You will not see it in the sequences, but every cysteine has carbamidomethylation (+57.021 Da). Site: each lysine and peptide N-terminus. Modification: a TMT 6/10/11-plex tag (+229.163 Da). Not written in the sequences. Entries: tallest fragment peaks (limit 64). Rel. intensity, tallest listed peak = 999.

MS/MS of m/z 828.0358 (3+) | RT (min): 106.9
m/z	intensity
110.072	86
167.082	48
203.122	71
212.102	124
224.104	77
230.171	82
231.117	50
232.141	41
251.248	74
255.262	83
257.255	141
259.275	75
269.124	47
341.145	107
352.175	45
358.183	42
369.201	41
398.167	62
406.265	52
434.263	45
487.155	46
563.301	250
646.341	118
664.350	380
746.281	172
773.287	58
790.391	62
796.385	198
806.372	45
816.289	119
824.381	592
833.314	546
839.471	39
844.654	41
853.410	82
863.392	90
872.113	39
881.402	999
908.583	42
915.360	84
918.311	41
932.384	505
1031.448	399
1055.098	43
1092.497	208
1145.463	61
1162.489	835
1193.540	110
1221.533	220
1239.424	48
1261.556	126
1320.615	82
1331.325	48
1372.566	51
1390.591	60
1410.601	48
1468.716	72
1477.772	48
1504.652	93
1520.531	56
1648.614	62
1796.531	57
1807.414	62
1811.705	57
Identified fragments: 232.141 y2 +GR; 369.201 y3 +H; 746.281 y6 +GCC; 833.314 y7 +S; 932.384 y8 +V; 1031.448 y9 +V; 1162.489 y10 +M; 1261.556 y11 +V; 1390.591 y12 +E; 1504.652 y13 +N; 434.263 b2 +GF; 563.301 b3 +E; 664.350 b4 +T; 824.381 b5 +C; 881.402 b6 +G; 1092.497 b8 +PN; 1221.533 b9 +E; 1320.615 b10 +V; 352.175 y3-NH3; 816.289 y7-NH3; 915.360 y8-NH3; 1145.463 y10-NH3; 646.341 b4-H2O; 806.372 b5-H2O; 863.392 b6-H2O; 406.265 a2; 796.385 a5; 853.410 a6; 1193.540 a9; 203.122 int. VM-CO; 212.102 int. PN; 231.117 int. VM; 269.124 int. GPN; 341.145 int. PNE; 398.167 int. GPNE; 110.072 immonium H; 230.171 tag ion
Likeliest peptide: GFETCGPNEVMVVSGCCHGR, 99%
Modifications: only the fixed ones
Calculated monoisotopic mass: 2481.0860 Da
Intensity explained: 82%
Bonds covered: 15 of 19
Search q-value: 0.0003
Protein: Flotillin (MGAL_10B077256, A0A8B6H503)
Organism: Mytilus galloprovincialis
Precursor neutral mass: 2481.086 Da
Residues whose order the peaks leave open: G1-F2, G15-C17, G19-R20

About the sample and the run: Organism(s): Mytilus galloprovincialis. The sample: run type: fraction series; material: gills; mixed conditions: control, solvent control (acetone) and TDCPP 10 µg/L at 7 and 28 days; extract: high pH reversed-phase peptide fraction; fraction: fraction 6. The digest was prepared with trypsin. Instrument | LTQ Orbitrap Elite.